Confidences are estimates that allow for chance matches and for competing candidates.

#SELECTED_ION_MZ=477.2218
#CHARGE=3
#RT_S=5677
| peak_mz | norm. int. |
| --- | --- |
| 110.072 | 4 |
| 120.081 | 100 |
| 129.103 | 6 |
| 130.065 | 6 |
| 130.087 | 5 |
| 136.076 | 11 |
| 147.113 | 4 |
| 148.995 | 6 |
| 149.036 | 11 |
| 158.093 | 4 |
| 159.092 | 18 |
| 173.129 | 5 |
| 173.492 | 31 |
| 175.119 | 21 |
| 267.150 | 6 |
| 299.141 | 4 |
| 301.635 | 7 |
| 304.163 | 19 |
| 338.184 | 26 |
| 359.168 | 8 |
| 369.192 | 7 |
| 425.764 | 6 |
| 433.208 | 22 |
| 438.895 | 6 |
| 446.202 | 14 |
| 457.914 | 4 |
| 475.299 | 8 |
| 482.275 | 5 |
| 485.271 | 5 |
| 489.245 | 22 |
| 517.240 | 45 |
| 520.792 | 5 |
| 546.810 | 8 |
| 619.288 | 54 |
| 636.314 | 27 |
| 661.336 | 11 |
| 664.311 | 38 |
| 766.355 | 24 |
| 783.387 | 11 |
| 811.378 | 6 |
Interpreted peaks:
| m/z | ion |
|---|---|
| 175.119 | y1 |
| 304.163 | y2 |
| 433.208 | y3 |
| 619.288 | y4 |
| 766.355 | y5 |
| 359.168 | b3 |
| 446.202 | b4 |
| 517.240 | b5 |
| 664.311 | b6 |
| 811.378 | b7 |
| 158.093 | y1-NH3 |
| 301.635 | y4-NH3^2 |
| 489.245 | a5 |
| 636.314 | a6 |
| 783.387 | a7 |
| 120.081 | F immonium |
| 159.092 | W immonium |
Putative peptide: RSDSAFFWEER, probability 0.99
Modified residues: none; Formula: C64H88N18O20; Precursor error: +0.9 ppm; Share of listed intensity explained: 70%; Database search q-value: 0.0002; Observed mass: 1428.644 Da; Order not shown by the fragments: R1-D3

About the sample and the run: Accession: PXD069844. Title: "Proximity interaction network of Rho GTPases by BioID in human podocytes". The sample analysed here came from Homo sapiens. Doxycycline-induced BirA-Rho GTPase, 50 uM biotin 16 h, RIPA lysis, streptavidin pulldown, gel stacking band, trypsin digestion, nanoLC 3 h gradient, Orbitrap Fusion HCD, Mascot search. Recorded for this sample: material: immortalized podocytes, streptavidin pulldown; treatment: BioID bait Rac1; genotype: wild type. Digest: trypsin. Instrument for these spectra: Orbitrap Fusion.